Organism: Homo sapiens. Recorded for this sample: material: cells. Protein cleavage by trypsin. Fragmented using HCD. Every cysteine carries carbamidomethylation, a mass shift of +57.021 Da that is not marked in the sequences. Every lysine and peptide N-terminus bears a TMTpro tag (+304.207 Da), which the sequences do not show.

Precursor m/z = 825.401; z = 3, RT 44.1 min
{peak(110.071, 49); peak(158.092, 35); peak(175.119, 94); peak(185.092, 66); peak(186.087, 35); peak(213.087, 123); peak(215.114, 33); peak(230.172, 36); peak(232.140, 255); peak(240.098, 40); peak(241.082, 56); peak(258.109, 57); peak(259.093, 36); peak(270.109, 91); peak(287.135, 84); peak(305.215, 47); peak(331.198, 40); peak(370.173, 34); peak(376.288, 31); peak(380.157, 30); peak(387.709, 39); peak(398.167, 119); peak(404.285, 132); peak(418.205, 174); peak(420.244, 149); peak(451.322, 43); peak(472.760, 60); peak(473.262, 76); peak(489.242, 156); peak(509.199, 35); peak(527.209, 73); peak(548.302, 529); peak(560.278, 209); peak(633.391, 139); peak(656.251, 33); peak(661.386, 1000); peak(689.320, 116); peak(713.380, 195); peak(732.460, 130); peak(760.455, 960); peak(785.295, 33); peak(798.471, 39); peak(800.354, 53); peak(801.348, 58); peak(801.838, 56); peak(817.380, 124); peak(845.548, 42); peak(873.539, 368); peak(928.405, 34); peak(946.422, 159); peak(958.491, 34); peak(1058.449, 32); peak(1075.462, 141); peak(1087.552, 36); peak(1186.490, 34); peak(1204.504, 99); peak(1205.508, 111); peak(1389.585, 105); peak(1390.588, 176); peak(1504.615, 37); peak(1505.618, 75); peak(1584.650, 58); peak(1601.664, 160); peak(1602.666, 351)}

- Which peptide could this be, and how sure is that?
  DQLVIPDGQEEEQEAAGEGR [99%]

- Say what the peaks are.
  661.386  b3+
760.455  b4+
548.302  b2+
873.539  b5+
232.140  y2+
560.278  y6+
1390.588  y13+ isotope
418.205  y4+
1601.664  y15+
946.422  y9+
489.242  y5+
420.244  b1+
1075.462  y10+
633.391  a3+
732.460  a4+
817.380  y8+
213.087  int. PD
398.167  int. PDGQ
689.320  y7+
1205.508  y11+ isotope
1389.585  y13+
1204.504  y11+
175.119  y1+
270.109  int. PDG
527.209  int. PDGQE
185.092  int. PD-CO
1584.650  y15-NH3+
258.109  int. QE
241.082  int. EE-H2O
800.354  y8-NH3+
305.215  tag ion
240.098  int. QE-H2O
1504.615  y14+
259.093  int. EE
158.092  y1-NH3+
186.087  int. GQ
1186.490  y11-H2O+
928.405  y9-H2O+
656.251  int. PDGQEE
215.114  y2-NH3+
1058.449  y10-NH3+

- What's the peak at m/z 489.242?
  The peak at m/z 489.242 is y5+: the last 5 residues (AGEGR), charge 1+.